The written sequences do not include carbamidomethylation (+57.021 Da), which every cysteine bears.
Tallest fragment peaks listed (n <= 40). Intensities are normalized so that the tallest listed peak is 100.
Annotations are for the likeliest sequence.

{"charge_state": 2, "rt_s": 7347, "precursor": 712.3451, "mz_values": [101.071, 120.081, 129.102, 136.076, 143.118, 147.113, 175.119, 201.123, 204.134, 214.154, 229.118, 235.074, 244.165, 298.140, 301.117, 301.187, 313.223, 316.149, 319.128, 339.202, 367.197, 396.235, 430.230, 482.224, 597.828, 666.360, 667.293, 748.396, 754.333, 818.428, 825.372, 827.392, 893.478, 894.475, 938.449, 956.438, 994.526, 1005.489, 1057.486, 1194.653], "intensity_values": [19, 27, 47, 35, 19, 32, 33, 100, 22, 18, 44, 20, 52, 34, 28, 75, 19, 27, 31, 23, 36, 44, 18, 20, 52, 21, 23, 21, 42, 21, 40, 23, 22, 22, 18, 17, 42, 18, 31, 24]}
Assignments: 101.071 [Q immonium], 129.102 [y1-H2O], 136.076 [Y immonium], 147.113 [y1], 201.123 [y2-NH3], 339.202 [a4], 367.197 [b4], 827.392 [y7], 956.438 [y8], 1057.486 [y9]
Plausible peptides: {"(pyro)-QGVVTEEM(ox)AYVAK": "90%"}
Modified residues: cyclisation to pyroglutamate on the N-terminus and oxidation on M8
Calculated monoisotopic mass: 1422.6701 Da
Precursor mass error: +3.9 ppm
Intensity explained: 29%
Stretches of unproven order: Q1-V4, E7-A12

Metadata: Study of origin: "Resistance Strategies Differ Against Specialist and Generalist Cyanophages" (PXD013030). Sample conditions: organism: Synechococcus; treatment: cyanophage infection. Protein cleavage by trypsin. Mass spectrometer: Q Exactive. Fragmentation method: HCD.